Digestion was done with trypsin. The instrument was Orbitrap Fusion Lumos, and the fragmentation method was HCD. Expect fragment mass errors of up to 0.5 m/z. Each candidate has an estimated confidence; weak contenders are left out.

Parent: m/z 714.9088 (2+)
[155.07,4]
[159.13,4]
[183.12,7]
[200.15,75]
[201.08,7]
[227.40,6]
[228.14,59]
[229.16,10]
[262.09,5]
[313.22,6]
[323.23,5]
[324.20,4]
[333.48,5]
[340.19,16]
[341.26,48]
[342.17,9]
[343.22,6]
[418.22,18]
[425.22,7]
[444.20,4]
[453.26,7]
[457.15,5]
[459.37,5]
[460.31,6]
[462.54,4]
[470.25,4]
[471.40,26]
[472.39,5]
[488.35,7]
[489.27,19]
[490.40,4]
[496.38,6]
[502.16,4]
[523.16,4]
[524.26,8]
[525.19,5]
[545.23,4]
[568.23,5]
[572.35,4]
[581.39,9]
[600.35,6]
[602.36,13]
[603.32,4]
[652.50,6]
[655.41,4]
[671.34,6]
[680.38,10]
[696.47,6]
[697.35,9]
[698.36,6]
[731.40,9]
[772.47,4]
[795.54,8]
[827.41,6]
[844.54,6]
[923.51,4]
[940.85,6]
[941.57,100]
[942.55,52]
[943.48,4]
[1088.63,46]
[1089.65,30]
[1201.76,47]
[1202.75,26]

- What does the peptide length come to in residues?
  A total of 13 residues.

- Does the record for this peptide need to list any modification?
  None.

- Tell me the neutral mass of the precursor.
  A neutral mass of 1427.803 Da follows from (m/z − 1.00728) × 2.

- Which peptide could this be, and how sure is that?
  1) NILFPLEIAGVDK: high

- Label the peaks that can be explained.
  y2 (262.09), y4 (418.22), y5 (489.27), y6 (602.36), y7 (731.40), y8 (844.54), y9 (941.57), y10 (1088.63), y11 (1201.76), b2 (228.14), b3 (341.26), b4 (488.35), b3-H2O (323.23), b4-H2O (470.25), b6-H2O (680.38), a2 (200.15), a3 (313.22), a4 (460.31), y9^2 or b4-NH3 (471.40), y5 isotope (490.40), y6 isotope (603.32), y9 isotope (942.55), y10 isotope (1089.65), y11 isotope (1202.75)

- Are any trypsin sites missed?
  None present.

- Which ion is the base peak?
  The peak at m/z 941.57 comes from y9, that is, the last 9 residues (PLEIAGVDK), charge 1+.